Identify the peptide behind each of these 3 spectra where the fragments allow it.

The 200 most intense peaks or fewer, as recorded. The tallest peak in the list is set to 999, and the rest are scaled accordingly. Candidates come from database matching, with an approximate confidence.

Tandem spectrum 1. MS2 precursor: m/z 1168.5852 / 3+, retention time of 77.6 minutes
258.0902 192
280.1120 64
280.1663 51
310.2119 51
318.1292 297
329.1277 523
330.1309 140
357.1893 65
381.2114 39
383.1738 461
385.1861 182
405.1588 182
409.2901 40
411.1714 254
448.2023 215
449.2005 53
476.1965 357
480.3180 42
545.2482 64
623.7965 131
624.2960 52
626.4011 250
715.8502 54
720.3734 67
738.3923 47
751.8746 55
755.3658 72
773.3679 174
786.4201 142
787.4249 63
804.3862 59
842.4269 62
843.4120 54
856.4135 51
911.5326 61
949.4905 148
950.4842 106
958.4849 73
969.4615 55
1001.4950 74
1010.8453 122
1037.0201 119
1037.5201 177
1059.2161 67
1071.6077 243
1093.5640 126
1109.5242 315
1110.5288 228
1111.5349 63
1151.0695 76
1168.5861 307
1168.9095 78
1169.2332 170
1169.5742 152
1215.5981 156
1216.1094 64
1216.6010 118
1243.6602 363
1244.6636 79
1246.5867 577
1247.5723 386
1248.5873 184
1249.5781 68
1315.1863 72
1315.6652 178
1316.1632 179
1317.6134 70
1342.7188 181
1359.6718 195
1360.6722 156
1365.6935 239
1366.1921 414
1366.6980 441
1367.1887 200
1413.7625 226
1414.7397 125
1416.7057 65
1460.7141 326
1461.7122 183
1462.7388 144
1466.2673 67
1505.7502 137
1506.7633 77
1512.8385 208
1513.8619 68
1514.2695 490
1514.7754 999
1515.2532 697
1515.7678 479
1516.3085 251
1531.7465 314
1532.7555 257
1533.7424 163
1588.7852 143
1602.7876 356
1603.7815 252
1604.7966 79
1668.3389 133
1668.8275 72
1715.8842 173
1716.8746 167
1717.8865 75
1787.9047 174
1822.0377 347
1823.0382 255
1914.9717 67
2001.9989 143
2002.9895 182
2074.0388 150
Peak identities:
y5	626.4011
y6 +C[+57.0215]	786.4201
y7 +Y	949.4905
y8 +C[+57.0215]	1109.5242
y9 +H	1246.5867
y9++	623.7965
y10 +I	1359.6718
y11 +T	1460.7141
y12 +A	1531.7465
y13 +A	1602.7876
y14 +L	1715.8842
y17 +GAA	1914.9717
y18 +S	2001.9989
y18++	1001.4950
y19++ +A	1037.0201
y20++ +L	1093.5640
y21++ +D	1151.0695
y24++ +SLQ	1315.1863
y25++ +T	1365.6935
y28++ +PTV	1514.2695
b3 +APC[+57.0215]	329.1277
b4 +F	476.1965
b7 +PTV	773.3679
b12	1317.6134
b15 +LAS	1588.7852
y28-NH3++	1505.7502
b7-H2O	755.3658
b8-H2O	856.4135
a4	448.2023
internal PC[+57.0215]	258.0902
internal PC[+57.0215]F	405.1588
b3 13C	330.1309
y9++ 13C	624.2960
y6 13C	787.4249
y19++ 13C	1037.5201
y8 13C	1110.5288
y8 13C2	1111.5349
y10 13C	1360.6722
y25++ 13C	1366.1921
y25++ 13C2	1366.6980
y25++ 13C3	1367.1887
y11 13C	1461.7122
y28++ 13C	1514.7754
y12 13C	1532.7555
y13 13C	1603.7815
y13 13C2	1604.7966
y14 13C	1716.8746
y14 13C2	1717.8865
y18 13C	2002.9895
Leading candidate: APC[+57.0215]FPTVTSLQDLASGAALAATIHC[+57.0215]YC[+57.0215]PQLLR selected as M+1 (99%)
Elemental formula: C153H244N42O46S3; Monoisotopic mass: 3501.7207 Da; Precursor neutral mass: 3502.734 Da (M+1 peak)

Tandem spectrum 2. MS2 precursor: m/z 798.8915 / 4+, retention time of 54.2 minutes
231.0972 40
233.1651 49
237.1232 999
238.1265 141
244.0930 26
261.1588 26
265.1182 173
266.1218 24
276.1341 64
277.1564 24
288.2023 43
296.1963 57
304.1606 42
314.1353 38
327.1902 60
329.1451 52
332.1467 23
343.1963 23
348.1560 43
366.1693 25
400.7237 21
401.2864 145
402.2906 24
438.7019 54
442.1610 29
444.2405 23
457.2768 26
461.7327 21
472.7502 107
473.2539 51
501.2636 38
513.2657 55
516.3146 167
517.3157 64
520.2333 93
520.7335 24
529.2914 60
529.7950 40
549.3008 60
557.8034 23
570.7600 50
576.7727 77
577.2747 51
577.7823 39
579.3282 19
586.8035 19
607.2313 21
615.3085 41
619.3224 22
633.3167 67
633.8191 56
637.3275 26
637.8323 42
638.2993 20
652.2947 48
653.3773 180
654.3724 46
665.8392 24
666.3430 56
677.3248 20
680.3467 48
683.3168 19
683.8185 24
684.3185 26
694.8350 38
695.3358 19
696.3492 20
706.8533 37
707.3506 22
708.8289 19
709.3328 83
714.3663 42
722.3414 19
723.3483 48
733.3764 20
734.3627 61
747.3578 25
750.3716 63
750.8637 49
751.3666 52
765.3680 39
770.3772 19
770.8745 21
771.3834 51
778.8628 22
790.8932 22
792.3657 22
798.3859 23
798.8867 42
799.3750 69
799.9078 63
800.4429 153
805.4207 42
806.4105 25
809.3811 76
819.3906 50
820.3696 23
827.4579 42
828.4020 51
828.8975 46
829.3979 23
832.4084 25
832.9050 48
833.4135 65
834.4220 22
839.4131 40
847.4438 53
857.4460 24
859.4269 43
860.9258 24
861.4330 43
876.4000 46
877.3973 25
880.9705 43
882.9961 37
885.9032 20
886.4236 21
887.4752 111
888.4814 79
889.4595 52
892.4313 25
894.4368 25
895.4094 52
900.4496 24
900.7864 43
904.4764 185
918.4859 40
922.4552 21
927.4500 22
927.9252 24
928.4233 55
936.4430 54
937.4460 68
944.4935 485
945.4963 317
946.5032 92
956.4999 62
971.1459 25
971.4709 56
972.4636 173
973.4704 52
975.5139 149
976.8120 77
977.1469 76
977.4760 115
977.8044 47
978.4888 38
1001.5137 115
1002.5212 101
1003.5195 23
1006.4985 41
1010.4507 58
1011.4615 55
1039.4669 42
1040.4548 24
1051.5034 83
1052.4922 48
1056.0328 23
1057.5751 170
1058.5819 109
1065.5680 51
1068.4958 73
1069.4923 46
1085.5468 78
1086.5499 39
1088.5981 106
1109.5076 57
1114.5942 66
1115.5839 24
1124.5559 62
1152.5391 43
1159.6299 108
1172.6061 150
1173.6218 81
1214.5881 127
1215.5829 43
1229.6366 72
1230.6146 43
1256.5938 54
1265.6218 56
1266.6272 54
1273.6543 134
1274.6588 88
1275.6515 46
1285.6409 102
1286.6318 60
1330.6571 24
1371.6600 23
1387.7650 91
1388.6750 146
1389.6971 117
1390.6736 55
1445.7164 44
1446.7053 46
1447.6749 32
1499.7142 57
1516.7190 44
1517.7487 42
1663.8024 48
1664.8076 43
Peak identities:
y2 +LR	288.2023
y3 +L	401.2864
y4 +D	516.3146
y5 +H	653.3773
y5++	327.1902
y6++ +F	400.7237
y7 +S	887.4752
y7++	444.2405
y8 +G	944.4935
y8++	472.7502
y9 +L	1057.5751
y9++	529.2914
y10 +D	1172.6061
y10++	586.8035
y11 +T	1273.6543
y11++	637.3275
y12 +D	1388.6750
y12++	694.8350
y13 +Q	1516.7190
y14 +F	1663.8024
y14++	832.4084
y20+++	833.4135
y24+++	976.8120
b2 +TY	265.1182
b3 +T	366.1693
b9++	570.7600
b10++ +Y	652.2947
b11++ +L	708.8289
b12++ +L	765.3680
b17++	1068.4958
y12-NH3	1371.6600
y13-NH3	1499.7142
y13-NH3++	750.3716
b3-H2O	348.1560
b6-H2O	677.3248
b8-H2O	928.4233
b14-NH3++	894.4368
a2	237.1232
precursor++++	798.8867
internal TE	231.0972
internal LF-CO	233.1651
internal QD	244.0930
internal LF	261.1588
internal FQ	276.1341
internal YL	277.1564
internal HH[+57.0215]	332.1467
a2 13C	238.1265
b2 13C	266.1218
y3 13C	402.2906
y8++ 13C	473.2539
y4 13C	517.3157
y9++ 13C	529.7950
y12++ 13C	695.3358
y14++ 13C	832.9050
y7 13C	888.4814
y8 13C	945.4963
y8 13C2	946.5032
y24+++ 13C	977.1469
y24+++ 13C2	977.4760
y24+++ 13C3	977.8044
y9 13C	1058.5819
y11 13C	1274.6588
y11 13C2	1275.6515
y14 13C	1664.8076
Leading candidate: TYTETVNHH[+57.0215]YLLFQDTDLGSFHDLLR (35%); else TYTETVNH[+57.0215]HYLLFQDTDLGSFHDLLR (30%); else TYTE[+57.0215]TVNHHYLLFQDTDLGSFHDLLR (10%)
Precursor neutral mass: 3191.537 Da

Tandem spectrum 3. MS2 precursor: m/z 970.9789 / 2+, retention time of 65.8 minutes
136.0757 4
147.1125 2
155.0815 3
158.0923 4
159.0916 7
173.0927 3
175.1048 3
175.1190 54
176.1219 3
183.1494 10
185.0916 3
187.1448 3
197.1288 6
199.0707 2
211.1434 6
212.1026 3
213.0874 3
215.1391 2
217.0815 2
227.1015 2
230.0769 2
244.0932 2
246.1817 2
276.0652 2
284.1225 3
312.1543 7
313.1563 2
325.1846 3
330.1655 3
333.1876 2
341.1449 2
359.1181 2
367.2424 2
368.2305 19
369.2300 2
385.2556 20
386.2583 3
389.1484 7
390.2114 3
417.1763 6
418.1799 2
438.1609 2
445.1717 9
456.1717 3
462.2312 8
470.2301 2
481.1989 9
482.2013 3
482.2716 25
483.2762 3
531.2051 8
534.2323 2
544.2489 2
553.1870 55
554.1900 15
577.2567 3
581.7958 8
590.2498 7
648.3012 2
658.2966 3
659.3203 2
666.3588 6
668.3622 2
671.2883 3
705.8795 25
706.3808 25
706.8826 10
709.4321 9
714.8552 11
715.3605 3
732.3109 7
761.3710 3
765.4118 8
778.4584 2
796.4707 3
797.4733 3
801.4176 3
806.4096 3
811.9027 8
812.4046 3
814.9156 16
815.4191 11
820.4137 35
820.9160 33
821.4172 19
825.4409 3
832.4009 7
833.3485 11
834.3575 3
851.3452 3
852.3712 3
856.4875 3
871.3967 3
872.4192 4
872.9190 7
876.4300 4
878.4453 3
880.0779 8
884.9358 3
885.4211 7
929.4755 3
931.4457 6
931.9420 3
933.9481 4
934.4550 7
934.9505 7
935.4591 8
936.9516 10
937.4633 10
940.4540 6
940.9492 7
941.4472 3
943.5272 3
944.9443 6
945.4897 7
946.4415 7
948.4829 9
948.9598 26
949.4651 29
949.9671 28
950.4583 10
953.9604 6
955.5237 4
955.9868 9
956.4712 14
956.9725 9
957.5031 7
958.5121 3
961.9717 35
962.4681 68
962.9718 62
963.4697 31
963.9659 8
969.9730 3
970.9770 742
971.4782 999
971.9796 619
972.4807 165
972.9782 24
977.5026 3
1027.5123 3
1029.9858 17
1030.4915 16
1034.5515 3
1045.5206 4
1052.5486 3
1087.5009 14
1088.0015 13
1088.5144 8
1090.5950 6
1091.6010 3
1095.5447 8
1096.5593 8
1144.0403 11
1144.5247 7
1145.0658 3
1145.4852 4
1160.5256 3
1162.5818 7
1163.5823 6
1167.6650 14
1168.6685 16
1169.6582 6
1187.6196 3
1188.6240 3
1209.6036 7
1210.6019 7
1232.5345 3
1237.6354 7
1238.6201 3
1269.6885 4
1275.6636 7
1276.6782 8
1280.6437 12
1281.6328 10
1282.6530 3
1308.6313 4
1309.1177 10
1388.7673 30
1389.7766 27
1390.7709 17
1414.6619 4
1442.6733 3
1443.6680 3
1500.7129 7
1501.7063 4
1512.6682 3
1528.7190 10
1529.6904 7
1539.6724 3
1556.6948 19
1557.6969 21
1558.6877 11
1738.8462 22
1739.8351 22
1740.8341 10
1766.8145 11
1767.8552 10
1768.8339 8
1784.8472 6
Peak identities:
y1 +R	175.1190
y3 +PI	385.2556
y6 +PLN	709.4321
y7 +S	796.4707
y8 +F	943.5272
y9 +F	1090.5950
y11 +AN	1275.6636
y12 +I	1388.7673
y15 +E[+21.9819]ND	1768.8339
y15++	884.9358
b2 +AT	173.0927
b4 +E[+21.9819]N	438.1609
b5 +D	553.1870
b8 +IAN	851.3452
b10 +FF	1145.4852
b11 +S	1232.5345
b13 +PL	1442.6733
b14 +N	1556.6948
b16 +PI	1766.8145
y1-NH3	158.0923
y3-H2O	367.2424
y3-NH3	368.2305
y4-NH3	482.2716
y7-H2O	778.4584
y10-NH3	1187.6196
y15-NH3++	876.4300
b2-H2O	155.0815
b8-H2O	833.3485
b14-NH3	1539.6724
a13	1414.6619
a16	1738.8462
precursor-H2O++	961.9717
precursor-NH3++	962.4681
precursor++	970.9770
internal PLN	325.1846
y1 13C	176.1219
y3-NH3 13C	369.2300
y3 13C	386.2583
y4-NH3 13C	483.2762
b5 13C	554.1900
y7 13C	797.4733
b8-H2O 13C	834.3575
precursor-NH3++ 13C	962.9718
precursor-NH3++ 13C2	963.4697
precursor-NH3++ 13C3	963.9659
precursor++ 13C	971.4782
precursor++ 13C2	971.9796
precursor++ 13C3	972.4807
y9 13C	1091.6010
y10-NH3 13C	1188.6240
y12 13C	1389.7766
y12 13C2	1390.7709
b13 13C	1443.6680
b14 13C	1557.6969
b14 13C2	1558.6877
a16 13C	1739.8351
a16 13C2	1740.8341
Leading candidate: ATENDIANFFSPLNPIR plus a sodium ion in place of a proton (+21.982 Da), site not determined (90%)
Precursor neutral mass: 1939.943 Da

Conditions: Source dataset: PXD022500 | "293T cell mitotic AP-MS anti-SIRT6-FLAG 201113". Sampled organism(s): Homo sapiens. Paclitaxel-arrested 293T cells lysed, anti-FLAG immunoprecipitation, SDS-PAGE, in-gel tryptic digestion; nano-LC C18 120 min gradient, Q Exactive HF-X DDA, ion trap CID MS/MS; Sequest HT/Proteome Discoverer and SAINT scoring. Sample details: strain: HEK293T; material: cells; treatment: paclitaxel (mitotic arrest); time: mitosis; medium: DMEM with 10% fetal bovine serum; extract: anti-FLAG immunoprecipitation, in-gel digest. Proteolytic enzyme: trypsin. Fragmentation = HCD.